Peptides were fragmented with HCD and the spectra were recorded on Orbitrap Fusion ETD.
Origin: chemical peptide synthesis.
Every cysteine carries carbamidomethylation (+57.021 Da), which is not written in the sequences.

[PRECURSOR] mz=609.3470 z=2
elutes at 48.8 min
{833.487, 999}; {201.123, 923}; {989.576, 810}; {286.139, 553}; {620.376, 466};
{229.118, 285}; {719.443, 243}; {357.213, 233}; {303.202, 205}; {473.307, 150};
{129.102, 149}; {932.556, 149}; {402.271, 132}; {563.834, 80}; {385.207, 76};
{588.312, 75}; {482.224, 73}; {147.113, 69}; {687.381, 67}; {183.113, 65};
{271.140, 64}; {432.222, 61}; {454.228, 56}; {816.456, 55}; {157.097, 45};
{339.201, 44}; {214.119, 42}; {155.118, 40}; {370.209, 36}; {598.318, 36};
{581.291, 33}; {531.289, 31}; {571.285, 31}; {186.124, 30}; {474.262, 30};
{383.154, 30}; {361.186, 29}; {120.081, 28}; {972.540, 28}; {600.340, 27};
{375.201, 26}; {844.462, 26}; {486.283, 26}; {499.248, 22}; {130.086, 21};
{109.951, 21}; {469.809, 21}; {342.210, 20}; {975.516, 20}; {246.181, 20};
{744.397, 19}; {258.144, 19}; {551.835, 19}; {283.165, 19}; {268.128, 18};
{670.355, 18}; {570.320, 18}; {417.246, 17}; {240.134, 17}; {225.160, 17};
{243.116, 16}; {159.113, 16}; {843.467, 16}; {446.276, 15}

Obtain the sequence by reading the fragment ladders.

The precursor m/z of 609.3470 at charge 2+ translates to a neutral mass of 1216.679 Da.

Starting from water plus a proton (19.018), the y series reads from the C-terminus:
y1 147.113: +128.095 = K
y2 246.181: +99.068 = V
y3 303.202: +57.021 = G
y4 402.271: +99.069 = V
y5 473.307: +71.036 = A
y6 620.376: +147.069 = F
y7 719.443: +99.067 = V
y8 833.487: +114.044 = N
y9 932.556: +99.069 = V
y10 989.576: +57.020 = G
Spacing between the final y ion and MH+: 228.11 = a gap, perhaps D + L/I, or E + V, or M + P

b series, read from the N-terminus, beginning at a proton (1.007):
b2 229.118: +228.111 = a gap, perhaps D + L/I, or E + V, or M + P
b3 286.139: +57.021 = G
b4 385.207: +99.068 = V
b5 499.248: +114.041 = N
b6 598.318: +99.070 = V

That gives <gap 228.111>GVNVFAVGVK; these steps do not settle the rest.

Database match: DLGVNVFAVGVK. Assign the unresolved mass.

The gap of 228.111 is DL, calculated 228.111.
Whole peptide: calculated 1216.682 Da, measured 1216.679.

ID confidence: near certain
Identified fragments:
- 120.08: immonium F
- 129.10: y1-H2O
- 130.09: y1-NH3
- 147.11: y1
- 157.10: int(GV)
- 186.12: int(VN-CO)
- 201.12: a2
- 214.12: int(VN)
- 229.12: b2
- 246.18: y2
- 258.14: a3
- 268.13: b3-H2O
- 271.14: int(GVN)
- 286.14: b3
- 303.20: y3
- 357.21: a4
- 361.19: int(NVF)
- 370.21: int(GVNV)
- 375.20: int(FAVG)
- 385.21: b4
- 402.27: y4
- 417.25: y8^2
- 432.22: int(NVFA)
- 473.31: y5
- 482.22: b5-NH3
- 499.25: b5
- 551.84: y11^2
- 570.32: a6
- 581.29: b6-NH3
- 598.32: b6
- 600.34: parent-H2O^2
- 620.38: y6
- 719.44: y7
- 833.49: y8
- 932.56: y9
- 989.58: y10